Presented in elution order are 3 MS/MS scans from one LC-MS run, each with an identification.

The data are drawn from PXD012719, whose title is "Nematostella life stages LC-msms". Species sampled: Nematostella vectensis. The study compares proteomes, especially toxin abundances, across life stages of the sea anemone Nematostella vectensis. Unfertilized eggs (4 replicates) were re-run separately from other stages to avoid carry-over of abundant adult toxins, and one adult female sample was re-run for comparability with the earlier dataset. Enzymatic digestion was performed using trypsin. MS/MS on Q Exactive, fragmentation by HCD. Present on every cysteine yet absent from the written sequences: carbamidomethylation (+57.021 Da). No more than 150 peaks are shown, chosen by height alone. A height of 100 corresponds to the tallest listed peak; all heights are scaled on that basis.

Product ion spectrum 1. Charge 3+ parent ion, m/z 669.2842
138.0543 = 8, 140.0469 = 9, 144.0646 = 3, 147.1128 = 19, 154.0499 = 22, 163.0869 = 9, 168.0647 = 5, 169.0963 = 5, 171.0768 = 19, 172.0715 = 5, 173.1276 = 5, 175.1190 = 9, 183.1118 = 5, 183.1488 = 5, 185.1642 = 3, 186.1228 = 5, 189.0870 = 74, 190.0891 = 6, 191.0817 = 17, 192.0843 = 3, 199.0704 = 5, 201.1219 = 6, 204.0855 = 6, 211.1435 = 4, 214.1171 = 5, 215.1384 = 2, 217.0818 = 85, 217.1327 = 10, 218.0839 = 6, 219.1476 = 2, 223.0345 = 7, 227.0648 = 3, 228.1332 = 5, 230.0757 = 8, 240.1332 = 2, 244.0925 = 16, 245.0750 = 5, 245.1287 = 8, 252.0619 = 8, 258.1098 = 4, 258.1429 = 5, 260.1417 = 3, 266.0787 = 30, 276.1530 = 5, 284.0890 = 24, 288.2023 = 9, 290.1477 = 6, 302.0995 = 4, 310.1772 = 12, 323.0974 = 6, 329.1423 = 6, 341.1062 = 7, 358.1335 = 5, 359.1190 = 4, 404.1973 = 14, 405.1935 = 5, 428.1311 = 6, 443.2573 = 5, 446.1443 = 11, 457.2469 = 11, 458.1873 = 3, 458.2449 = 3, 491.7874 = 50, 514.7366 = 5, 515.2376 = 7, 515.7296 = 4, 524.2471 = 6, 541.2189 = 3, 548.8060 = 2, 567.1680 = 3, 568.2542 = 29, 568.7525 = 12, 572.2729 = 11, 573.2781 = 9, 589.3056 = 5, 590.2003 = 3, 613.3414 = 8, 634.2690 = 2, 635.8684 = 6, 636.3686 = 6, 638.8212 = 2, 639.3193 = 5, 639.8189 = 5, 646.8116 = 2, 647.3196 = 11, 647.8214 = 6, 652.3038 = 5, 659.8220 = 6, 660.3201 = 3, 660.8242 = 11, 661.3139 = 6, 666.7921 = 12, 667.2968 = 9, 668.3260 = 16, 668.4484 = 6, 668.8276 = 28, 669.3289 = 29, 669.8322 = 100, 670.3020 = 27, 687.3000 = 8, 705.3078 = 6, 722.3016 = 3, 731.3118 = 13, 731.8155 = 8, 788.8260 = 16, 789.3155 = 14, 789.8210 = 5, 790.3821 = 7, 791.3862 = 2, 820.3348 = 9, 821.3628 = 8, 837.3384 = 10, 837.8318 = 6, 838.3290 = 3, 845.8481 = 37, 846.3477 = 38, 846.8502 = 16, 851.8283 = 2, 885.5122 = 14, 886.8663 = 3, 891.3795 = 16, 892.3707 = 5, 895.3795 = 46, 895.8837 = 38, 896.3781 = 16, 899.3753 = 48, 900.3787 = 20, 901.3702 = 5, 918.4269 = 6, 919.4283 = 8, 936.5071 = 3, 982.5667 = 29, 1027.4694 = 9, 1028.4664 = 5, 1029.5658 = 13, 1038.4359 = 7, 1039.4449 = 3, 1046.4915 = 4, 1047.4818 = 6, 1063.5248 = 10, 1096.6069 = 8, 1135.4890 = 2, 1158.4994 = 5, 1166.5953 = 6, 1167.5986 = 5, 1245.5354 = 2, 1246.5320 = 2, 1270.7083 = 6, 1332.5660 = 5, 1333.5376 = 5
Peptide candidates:
  SEVNDESSMKPDDDFYK (secure)
Identified fragments: 147.1128 -> y1; 189.0870 -> a2; 190.0891 -> a2+i; 199.0704 -> b2-H2O; 217.0818 -> b2; 218.0839 -> b2+i; 310.1772 -> y2; 341.1062 -> int. NDE-H2O; 359.1190 -> int. NDE; 457.2469 -> y3; 458.1873 -> int. EVND; 572.2729 -> y4; 666.7921 -> y11^2; 667.2968 -> y11^2+i; 687.3000 -> y5; 722.3016 -> y12-H2O^2; 731.3118 -> y12^2; 731.8155 -> y12^2+i; 788.8260 -> y13^2; 837.3384 -> y14-NH3^2; 845.8481 -> y14^2; 846.3477 -> y14^2+i; 846.8502 -> y14^2+2i; 886.8663 -> y15-NH3^2; 895.3795 -> y15^2; 895.8837 -> y15^2+i; 896.3781 -> y15^2+2i; 899.3753 -> y7; 900.3787 -> y7+i; 1027.4694 -> y8; 1028.4664 -> y8+i; 1158.4994 -> y9; 1245.5354 -> y10; 1246.5320 -> y10+i; 1332.5660 -> y11

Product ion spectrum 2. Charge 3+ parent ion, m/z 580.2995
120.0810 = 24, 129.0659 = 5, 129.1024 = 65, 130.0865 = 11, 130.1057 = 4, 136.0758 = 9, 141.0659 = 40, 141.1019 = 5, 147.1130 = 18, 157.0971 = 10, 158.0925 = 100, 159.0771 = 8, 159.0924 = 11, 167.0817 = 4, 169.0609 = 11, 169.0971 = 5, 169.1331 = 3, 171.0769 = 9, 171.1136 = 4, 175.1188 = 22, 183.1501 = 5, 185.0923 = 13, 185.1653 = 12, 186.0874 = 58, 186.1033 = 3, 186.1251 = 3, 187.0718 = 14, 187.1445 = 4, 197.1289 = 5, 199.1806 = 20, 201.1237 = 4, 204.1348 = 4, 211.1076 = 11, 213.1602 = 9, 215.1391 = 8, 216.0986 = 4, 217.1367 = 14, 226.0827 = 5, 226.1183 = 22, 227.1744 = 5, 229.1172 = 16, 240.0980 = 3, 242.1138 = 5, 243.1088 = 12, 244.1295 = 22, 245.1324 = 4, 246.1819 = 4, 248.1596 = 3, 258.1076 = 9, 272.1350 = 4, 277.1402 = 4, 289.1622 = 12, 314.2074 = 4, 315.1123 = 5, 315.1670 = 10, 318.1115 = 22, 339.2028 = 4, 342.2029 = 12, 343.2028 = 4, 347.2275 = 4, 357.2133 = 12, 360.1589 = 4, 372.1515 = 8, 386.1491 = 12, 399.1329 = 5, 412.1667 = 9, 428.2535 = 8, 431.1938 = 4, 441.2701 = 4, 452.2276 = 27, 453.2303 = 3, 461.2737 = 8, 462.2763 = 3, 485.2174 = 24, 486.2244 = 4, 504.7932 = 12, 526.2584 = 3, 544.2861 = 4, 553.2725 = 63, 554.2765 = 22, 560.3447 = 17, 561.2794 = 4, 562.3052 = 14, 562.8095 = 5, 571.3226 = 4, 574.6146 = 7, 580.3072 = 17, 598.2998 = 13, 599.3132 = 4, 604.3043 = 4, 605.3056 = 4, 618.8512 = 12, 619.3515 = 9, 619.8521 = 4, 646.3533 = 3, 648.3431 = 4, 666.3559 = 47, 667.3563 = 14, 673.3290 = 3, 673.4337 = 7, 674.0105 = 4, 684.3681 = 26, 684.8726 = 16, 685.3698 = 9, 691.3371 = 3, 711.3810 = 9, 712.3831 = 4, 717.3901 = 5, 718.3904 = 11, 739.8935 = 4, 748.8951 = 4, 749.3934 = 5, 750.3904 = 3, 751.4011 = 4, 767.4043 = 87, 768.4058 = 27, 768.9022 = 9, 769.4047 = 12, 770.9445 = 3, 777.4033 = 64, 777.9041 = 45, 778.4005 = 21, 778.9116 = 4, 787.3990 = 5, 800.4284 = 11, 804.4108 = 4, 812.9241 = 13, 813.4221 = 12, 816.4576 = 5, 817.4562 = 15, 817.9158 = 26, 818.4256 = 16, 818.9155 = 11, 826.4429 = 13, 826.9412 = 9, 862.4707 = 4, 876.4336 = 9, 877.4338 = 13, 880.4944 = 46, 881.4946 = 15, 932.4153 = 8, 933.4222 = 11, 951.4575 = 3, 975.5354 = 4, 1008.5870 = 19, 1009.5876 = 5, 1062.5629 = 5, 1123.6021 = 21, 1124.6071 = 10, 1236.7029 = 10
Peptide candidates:
  NAGEMIDKLTLTYNR (secure)
Identified fragments: 129.0659 -> int. AG; 136.0758 -> imm(Y); 158.0925 -> a2; 159.0771 -> int. GE-CO; 169.0609 -> b2-NH3; 175.1188 -> y1; 186.0874 -> b2; 187.0718 -> int. GE; 187.1445 -> int. LT-CO; 197.1289 -> int. LT-H2O; 201.1237 -> int. ID-CO; 215.1391 -> int. LT; 217.1367 -> int. MI-CO; 226.0827 -> b3-NH3; 229.1172 -> int. ID; 240.0980 -> int. AGE-H2O; 243.1088 -> b3; 244.1295 -> int. DK; 245.1324 -> int. MI; 258.1076 -> int. AGE; 272.1350 -> y2-NH3; 277.1402 -> y4^2; 289.1622 -> y2; 318.1115 -> int. GEM; 357.2133 -> int. IDK; 360.1589 -> int. MID; 372.1515 -> b4; 431.1938 -> int. GEMI; 452.2276 -> y3; 453.2303 -> y3+i; 504.7932 -> y8^2; 553.2725 -> y4; 554.2765 -> y4+i; 562.3052 -> y9^2; 562.8095 -> y9^2+i; 618.8512 -> y10^2; 619.3515 -> y10^2+i; 619.8521 -> y10^2+2i; 648.3431 -> y5-H2O; 666.3559 -> y5; 667.3563 -> y5+i; 684.3681 -> y11^2; 684.8726 -> y11^2+i; 685.3698 -> y11^2+2i; 739.8935 -> y12-H2O^2; 748.8951 -> y12^2; 749.3934 -> y6-H2O; 750.3904 -> y6-H2O+i; 767.4043 -> y6; 768.4058 -> y6+i; 769.4047 -> y6+2i; 777.4033 -> y13^2; 777.9041 -> y13^2+i; 778.4005 -> y13^2+2i; 804.4108 -> y14-NH3^2; 812.9241 -> y14^2; 813.4221 -> y14^2+i; 862.4707 -> y7-H2O; 880.4944 -> y7; 881.4946 -> y7+i; 1008.5870 -> y8; 1009.5876 -> y8+i; 1123.6021 -> y9; 1124.6071 -> y9+i; 1236.7029 -> y10

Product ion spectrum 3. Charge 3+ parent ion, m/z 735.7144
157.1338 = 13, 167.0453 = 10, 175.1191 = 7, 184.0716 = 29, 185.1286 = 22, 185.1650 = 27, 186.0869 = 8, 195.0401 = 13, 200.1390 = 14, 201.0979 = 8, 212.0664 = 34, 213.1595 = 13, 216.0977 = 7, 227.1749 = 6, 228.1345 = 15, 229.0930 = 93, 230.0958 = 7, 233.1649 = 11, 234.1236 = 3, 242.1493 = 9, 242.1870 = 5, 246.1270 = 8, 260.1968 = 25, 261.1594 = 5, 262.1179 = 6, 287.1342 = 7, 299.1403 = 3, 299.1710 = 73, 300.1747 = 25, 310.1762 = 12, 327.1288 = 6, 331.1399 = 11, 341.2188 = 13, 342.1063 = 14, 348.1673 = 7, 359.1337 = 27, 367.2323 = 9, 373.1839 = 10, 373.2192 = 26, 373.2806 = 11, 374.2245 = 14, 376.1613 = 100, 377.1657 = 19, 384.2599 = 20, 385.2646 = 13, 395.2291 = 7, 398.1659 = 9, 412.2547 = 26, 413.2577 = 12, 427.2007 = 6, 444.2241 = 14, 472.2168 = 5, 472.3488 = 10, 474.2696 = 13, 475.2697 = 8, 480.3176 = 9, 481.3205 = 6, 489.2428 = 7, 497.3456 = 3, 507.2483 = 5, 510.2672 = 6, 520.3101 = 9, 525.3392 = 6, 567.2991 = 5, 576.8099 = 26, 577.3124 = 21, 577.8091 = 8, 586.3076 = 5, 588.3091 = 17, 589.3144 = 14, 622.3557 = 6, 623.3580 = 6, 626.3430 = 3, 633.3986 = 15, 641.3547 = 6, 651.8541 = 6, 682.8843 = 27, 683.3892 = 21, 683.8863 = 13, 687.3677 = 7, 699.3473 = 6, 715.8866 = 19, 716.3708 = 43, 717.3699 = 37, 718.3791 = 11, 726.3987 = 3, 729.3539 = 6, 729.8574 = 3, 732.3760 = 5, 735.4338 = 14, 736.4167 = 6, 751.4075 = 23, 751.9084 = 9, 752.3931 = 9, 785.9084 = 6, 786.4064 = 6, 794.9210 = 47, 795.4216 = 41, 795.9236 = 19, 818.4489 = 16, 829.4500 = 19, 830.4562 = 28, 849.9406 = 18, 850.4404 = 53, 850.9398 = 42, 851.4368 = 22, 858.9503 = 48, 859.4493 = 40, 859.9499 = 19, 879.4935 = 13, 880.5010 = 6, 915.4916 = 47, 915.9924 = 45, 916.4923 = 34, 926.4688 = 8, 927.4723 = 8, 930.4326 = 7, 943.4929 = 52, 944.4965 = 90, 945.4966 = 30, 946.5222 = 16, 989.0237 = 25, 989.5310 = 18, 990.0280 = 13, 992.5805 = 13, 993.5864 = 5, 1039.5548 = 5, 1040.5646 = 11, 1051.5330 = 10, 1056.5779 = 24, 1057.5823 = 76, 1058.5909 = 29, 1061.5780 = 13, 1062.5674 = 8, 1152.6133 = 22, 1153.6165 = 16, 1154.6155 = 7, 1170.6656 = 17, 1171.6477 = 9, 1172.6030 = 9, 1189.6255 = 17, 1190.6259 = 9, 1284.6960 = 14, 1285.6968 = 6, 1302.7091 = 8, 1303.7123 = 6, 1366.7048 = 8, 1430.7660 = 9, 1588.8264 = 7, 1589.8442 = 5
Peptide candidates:
  NNFIQSAGAIQDKGCEVILK (secure)
Identified fragments: 201.0979 -> a2; 212.0664 -> b2-NH3; 216.0977 -> int. SAG; 229.0930 -> b2; 230.0958 -> b2+i; 242.1493 -> int. GAI; 242.1870 -> y2-H2O; 260.1968 -> y2; 287.1342 -> int. QSA; 348.1673 -> a3; 359.1337 -> b3-NH3; 373.2806 -> y3; 376.1613 -> b3; 377.1657 -> b3+i; 472.2168 -> b4-NH3; 472.3488 -> y4; 489.2428 -> b4; 586.3076 -> y10-H2O^2; 651.8541 -> y11^2; 715.8866 -> y13^2; 751.4075 -> y14^2; 751.9084 -> y14^2+i; 785.9084 -> y15-H2O^2; 786.4064 -> y15-H2O^2+i; 794.9210 -> y15^2; 795.4216 -> y15^2+i; 795.9236 -> y15^2+2i; 818.4489 -> y7; 849.9406 -> y16-H2O^2; 850.4404 -> y16-NH3^2; 850.9398 -> y16-NH3^2+i; 851.4368 -> y16-NH3^2+2i; 858.9503 -> y16^2; 859.4493 -> y16^2+i; 859.9499 -> y16^2+2i; 915.4916 -> y17^2; 915.9924 -> y17^2+i; 916.4923 -> y17^2+2i; 989.0237 -> y18^2; 989.5310 -> y18^2+i; 990.0280 -> y18^2+2i; 1172.6030 -> y10-NH3; 1189.6255 -> y10; 1190.6259 -> y10+i; 1284.6960 -> y11-H2O; 1285.6968 -> y11-H2O+i; 1302.7091 -> y11; 1303.7123 -> y11+i; 1430.7660 -> y13; 1588.8264 -> y15